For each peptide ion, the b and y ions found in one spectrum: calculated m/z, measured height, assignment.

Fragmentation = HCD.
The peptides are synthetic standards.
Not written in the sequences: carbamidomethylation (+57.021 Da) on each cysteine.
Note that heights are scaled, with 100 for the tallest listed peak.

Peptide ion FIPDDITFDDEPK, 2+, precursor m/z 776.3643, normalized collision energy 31
147.1128 74 y1
244.1656 100 y2
261.1598 48 b2
473.2395 3 b4
488.2351 33 y4
540.2482 1 y9^2
597.7617 5 y10^2
603.2620 27 y5
646.2881 65 y11^2
750.3304 31 y6
802.3981 2 b7
851.3781 84 y7
964.4622 28 y8
1064.4935 2 b9
1079.4891 37 y9
1179.5204 1 b10
1194.5161 33 y10
1291.5688 66 y11
1308.5630 18 b11

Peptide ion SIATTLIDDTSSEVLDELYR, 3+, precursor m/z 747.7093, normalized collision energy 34
175.1190 38 y1
201.1234 53 b2
272.1605 13 b3
338.1823 24 y2
373.2082 5 b4
451.2664 18 y3
474.2558 3 b5
580.3090 51 y4
587.3399 11 b6
695.3359 74 y5
700.4240 5 b7
808.4199 100 y6
907.4883 47 y7
1031.5255 6 b10
1036.5310 20 y8
1123.5630 31 y9
1210.5950 20 y10
1311.6427 7 y11
1541.6965 18 y13

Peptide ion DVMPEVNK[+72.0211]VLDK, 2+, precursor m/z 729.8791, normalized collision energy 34
147.1128 67 y1
215.1026 55 b2
262.1397 79 y2
375.2238 45 y3
474.2922 7 y4
557.3112 67 y9^2
622.8314 7 y10^2
674.4083 9 y5
887.5197 35 y7
1016.5623 20 y8
1084.5343 8 b9
1113.6150 100 y9

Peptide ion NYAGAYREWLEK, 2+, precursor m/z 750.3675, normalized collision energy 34
147.1128 36 y1
276.1554 18 y2
278.1135 48 b2
349.1506 22 b3
389.2395 10 y3
406.1721 2 b4
477.2092 3 b5
575.3188 8 y4
576.2958 5 y9^2
677.3148 2 b11^2
693.3461 9 y11^2
704.3614 3 y5
796.3737 5 b7
860.4625 5 y6
925.4163 13 b8
1023.5258 17 y7
1111.4956 16 b9
1151.5844 80 y9
1222.6215 100 y10
1224.5796 23 b10
1353.6222 24 b11
1385.6848 3 y11

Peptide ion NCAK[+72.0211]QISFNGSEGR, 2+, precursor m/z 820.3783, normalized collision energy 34
175.1190 20 y1
232.1404 15 y2
361.1830 5 y3
505.2365 20 y5
619.2794 16 y6
766.3478 20 y7
853.3799 100 y8
966.4639 66 y9
1094.5225 64 y10
1135.5200 11 b9
1294.6385 31 y11
1365.6757 33 y12

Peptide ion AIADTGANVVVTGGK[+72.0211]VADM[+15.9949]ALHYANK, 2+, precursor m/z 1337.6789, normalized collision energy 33
147.1128 11 y1
185.1284 30 b2
332.1928 29 y3
495.2562 65 y4
529.2617 23 b6
600.2988 45 b7
632.3151 89 y5
714.3417 44 b8
745.3992 28 y6
813.4101 100 b9
816.4363 16 y7
912.4785 29 b10
963.4717 47 y8
1149.5358 33 y10
1248.6041 27 y11
1505.7417 22 y13
1562.7632 33 y14
1663.8108 43 y15
1762.8793 56 y16

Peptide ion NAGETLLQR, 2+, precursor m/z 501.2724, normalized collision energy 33
175.1190 37 y1
186.0873 33 b2
243.1088 5 b3
303.1775 12 y2
372.1514 1 b4
416.2616 21 y3
444.2509 1 y8^2
529.3456 17 y4
630.3933 41 y5
759.4359 18 y6
816.4574 100 y7
827.4258 1 b8
887.4945 9 y8

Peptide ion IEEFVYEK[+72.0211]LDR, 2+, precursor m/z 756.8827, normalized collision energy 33
175.1190 100 y1
243.1339 48 b2
290.1459 17 y2
372.1765 23 b3
603.3461 12 y4
732.3887 14 y5
895.4520 64 y6
994.5204 34 y7
1141.5887 29 y8
1270.6313 29 y9

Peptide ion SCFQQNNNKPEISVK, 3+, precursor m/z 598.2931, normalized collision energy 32
147.1128 62 y1
246.1812 21 y2
248.0699 100 b2
333.2133 25 y3
336.7000 4 y6^2
395.1384 10 b3
400.7475 2 y7^2
446.2973 20 y4
457.7689 2 y8^2
514.7904 3 y9^2
523.1970 6 b4
571.8118 19 y10^2
635.8411 21 y11^2
651.2555 2 b5
672.3926 67 y6
674.2910 7 b11^2
699.8704 27 y12^2
730.8330 2 b12^2
773.4046 56 y13^2
800.4876 9 y7
853.4200 3 y14^2
914.5306 6 y8
993.3843 2 b8
1028.5735 4 y9
1142.6165 8 y10
1270.6750 1 y11

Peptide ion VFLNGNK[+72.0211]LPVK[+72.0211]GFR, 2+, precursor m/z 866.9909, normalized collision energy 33
175.1190 10 y1
247.1441 27 b2
322.1874 2 y2
360.2282 2 b3
379.2088 12 y3
444.7687 1 y7^2
531.2925 1 b5
579.3250 9 y4
645.3355 3 b6
678.3933 2 y5
775.4461 100 y6
845.4516 3 b7
888.5302 33 y7
1088.6462 18 y8
1202.6892 10 y9
1259.7107 27 y10
1373.7535 25 y11
1486.8376 8 y12